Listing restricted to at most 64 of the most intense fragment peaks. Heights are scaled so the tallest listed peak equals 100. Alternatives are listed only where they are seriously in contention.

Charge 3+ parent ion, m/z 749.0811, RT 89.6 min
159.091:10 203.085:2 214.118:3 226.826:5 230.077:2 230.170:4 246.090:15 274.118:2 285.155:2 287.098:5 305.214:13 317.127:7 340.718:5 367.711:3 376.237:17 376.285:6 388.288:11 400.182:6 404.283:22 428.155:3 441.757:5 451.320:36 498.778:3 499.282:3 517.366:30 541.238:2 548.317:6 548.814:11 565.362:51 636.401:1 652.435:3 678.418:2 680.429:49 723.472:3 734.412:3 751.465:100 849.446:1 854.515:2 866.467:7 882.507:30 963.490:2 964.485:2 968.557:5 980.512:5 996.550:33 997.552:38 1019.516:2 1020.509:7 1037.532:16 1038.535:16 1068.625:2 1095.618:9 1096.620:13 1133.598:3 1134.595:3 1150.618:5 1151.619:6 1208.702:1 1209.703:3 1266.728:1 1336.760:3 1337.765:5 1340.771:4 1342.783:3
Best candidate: [TMTpro]-VLYAMNVLGNDWNK[TMTpro]
Conf.: 0.99
Lower-ranked matches: none found
Molecular formula: C90[13C]14H163N21[15N]4O27S
Calculated mass: 2244.2222 Da
Mass error: -0.3 ppm
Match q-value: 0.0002
Measured neutral mass: 2244.221 Da
Stretches of unproven order: D11-W12
Matched peaks:
159.091  immonium W
203.085  internal AM
214.118  internal NV
230.077  internal ND
246.090  internal MN
285.155  internal LGN
287.098  internal GND
305.214  whole tag
317.127  internal AMN
367.711  y3-NH3^2
376.285  a1
400.182  internal LGND
404.283  b1
451.320  y1
517.366  b2
565.362  y2
652.435  a3
680.429  b3
723.472  a4
734.412  y3-NH3
751.465  b4
849.446  y4-NH3
854.515  a5
866.467  y4
882.507  b5
963.490  y5-NH3
964.485  y5-NH3+i
968.557  a6
980.512  y5
996.550  b6
997.552  b6+i
1019.516  y6-H2O
1020.509  y6-NH3
1037.532  y6
1038.535  y6+i
1095.618  b7
1096.620  b7+i
1133.598  y7-NH3
1134.595  y7-NH3+i
1150.618  y7
1151.619  y7+i
1208.702  b8

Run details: Proteins were cut into peptides with trypsin. Spectrometer: Orbitrap Fusion Lumos.